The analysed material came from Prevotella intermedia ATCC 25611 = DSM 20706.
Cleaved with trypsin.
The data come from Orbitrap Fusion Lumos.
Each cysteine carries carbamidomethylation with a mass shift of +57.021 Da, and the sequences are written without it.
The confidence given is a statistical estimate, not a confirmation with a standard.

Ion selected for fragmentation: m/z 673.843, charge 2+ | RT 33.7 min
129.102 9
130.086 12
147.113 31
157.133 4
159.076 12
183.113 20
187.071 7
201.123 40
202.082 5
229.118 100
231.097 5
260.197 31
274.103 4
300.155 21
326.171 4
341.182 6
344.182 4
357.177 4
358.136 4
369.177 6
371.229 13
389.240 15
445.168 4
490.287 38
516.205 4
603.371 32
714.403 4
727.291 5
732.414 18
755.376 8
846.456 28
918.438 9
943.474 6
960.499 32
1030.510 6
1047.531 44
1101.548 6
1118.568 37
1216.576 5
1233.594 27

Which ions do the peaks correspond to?
y1-H2O = 129.102, y1-NH3 = 130.086, y1 = 147.113, internal-AS = 159.076, internal-DA = 187.071, a2 = 201.123, internal-SN = 202.082, b2 = 229.118, internal-TE = 231.097, y2 = 260.197, internal-DAS = 274.103, b3 = 300.155, internal-ELT-H2O = 326.171, internal-ELT = 344.182, internal-NEL = 357.177, internal-NNE = 358.136, b4-H2O = 369.177, y3-H2O = 371.229, y3 = 389.240, internal-SNNE = 445.168, y4 = 490.287, y5 = 603.371, y6-H2O = 714.403, b7-NH3 = 727.291, y6 = 732.414, y7 = 846.456, y8-NH3 = 943.474, y8 = 960.499, y9-NH3 = 1030.510, y9 = 1047.531, y10-NH3 = 1101.548, y10 = 1118.568, y11-NH3 = 1216.576, y11 = 1233.594

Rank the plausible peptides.
LDASNNELTEIK (prob. 0.99)

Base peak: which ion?
The annotation at m/z 229.118 is b2, which stands for the first 2 residues (LD), charge 1+.

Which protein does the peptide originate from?
Leucine rich repeat protein (CUB97_06215, A0A2M8M9K8), residues 676 to 687 (shared; other genes: 13).

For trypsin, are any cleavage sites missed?
Zero.